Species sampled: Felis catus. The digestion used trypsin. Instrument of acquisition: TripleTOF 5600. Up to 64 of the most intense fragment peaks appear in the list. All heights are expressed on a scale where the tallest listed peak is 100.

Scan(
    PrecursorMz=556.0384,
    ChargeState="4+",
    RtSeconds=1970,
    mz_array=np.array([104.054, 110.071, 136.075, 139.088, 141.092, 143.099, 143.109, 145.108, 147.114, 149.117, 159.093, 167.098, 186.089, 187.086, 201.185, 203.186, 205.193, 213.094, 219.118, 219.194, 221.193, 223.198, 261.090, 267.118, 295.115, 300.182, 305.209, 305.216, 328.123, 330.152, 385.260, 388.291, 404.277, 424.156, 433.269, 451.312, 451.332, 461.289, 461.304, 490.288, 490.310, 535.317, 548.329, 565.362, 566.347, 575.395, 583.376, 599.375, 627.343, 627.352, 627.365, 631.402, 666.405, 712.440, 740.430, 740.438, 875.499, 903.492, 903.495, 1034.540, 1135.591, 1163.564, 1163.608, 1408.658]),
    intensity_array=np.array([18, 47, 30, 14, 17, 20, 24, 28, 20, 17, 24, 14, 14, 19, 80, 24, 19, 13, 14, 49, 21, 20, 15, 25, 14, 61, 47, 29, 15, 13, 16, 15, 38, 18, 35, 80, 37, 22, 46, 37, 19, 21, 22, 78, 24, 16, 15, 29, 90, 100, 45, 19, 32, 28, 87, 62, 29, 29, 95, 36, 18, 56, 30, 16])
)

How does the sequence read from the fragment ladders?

For the precursor at m/z 556.0384 in charge state 4+, the neutral mass is 2220.124 Da.

Start at 19.018 (water plus a proton) and follow the y series from the C-terminus:
y1 451.312: +432.294 = K(+304.21)
y2 565.362: +114.050 = N
y3 666.405: +101.043 = T
Going from the last y ion to the whole peptide (MH+): 1554.73 = an open gap

Reading from the N-terminal end, the b series starts at a proton (1.007):
b1 433.269: +432.262 = Q with the terminal +304.21
b2 490.288: +57.019 = G
b3 627.352: +137.064 = H
b4 740.438: +113.086 = L/I
b5 903.495: +163.057 = Y
b6 1034.540: +131.045 = M
b7 1163.564: +129.024 = E
b9 1408.658: +245.094 = perhaps M + N (order unknown)

Between the cleavages of b 1408.658 and y 666.405, by the precursor mass: 147.08 = F

So far the sequence reads [iTRAQ8plex]-QGHLYME[gap 245.094]FTNK[iTRAQ8plex], with masses in place of the unread parts. Any L could be I.

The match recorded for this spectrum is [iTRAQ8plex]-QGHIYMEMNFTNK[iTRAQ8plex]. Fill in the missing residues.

MN weighs 245.083, for the gap of 245.094.
Peptide mass: 2220.128 Da (calculated).

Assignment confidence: 0.99
Explained peaks:
b3	627.352
b5	903.495
y1	451.312
y2	565.362
b4	740.438
b7	1163.564
immonium H	110.071
tag ion	305.209
b2	490.288
b6	1034.540
b1	433.269
y3	666.405
immonium Y	136.075
a5	875.499
a4	712.440
y2-17	548.329
immonium M	104.054
b9	1408.658